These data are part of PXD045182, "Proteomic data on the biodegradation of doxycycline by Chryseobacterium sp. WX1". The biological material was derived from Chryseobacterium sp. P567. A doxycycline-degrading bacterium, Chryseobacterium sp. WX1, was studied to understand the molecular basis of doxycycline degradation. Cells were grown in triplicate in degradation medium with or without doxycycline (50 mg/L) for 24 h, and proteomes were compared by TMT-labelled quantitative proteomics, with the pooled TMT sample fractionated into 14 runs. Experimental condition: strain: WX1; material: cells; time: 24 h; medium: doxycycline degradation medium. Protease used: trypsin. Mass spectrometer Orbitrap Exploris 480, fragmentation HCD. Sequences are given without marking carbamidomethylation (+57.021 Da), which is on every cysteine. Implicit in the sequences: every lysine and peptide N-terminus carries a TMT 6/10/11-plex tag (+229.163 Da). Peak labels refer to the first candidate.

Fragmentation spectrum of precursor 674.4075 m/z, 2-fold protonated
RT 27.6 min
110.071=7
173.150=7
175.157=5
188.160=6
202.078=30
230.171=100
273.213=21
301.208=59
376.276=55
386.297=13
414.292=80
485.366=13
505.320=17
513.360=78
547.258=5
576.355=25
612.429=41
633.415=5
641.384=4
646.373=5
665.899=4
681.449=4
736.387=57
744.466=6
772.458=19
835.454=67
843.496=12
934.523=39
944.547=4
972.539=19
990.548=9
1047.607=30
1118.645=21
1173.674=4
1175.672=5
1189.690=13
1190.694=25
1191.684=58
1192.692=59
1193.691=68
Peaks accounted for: 376.276 = y1 +K, 505.320 = y2 +E, 576.355 = y3 +A, 736.387 = y4 +C, 835.454 = y5 +V, 934.523 = y6 +V, 1047.607 = y7 +L, 301.208 = b1 +A, 414.292 = b2 +L, 513.360 = b3 +V, 612.429 = b4 +V, 772.458 = b5 +C, 843.496 = b6 +A, 972.539 = b7 +E, 273.213 = a1, 386.297 = a2, 485.366 = a3, 744.466 = a5, 944.547 = a7, 665.899 = precursor-NH3^2+, 230.171 = whole tag
Ranked matches:
1. ALVVCAEK (0.99)
Modified residues: only the fixed ones
Precursor error: +0.5 ppm
Explained intensity: 69%
Cleavages seen: 7 of 7
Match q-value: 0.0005
Protein match: Ketoacyl-ACP synthase III (EU348_10565, A0A411DMQ1)
Measured neutral mass: 1346.800 Da
Order not shown by the fragments: none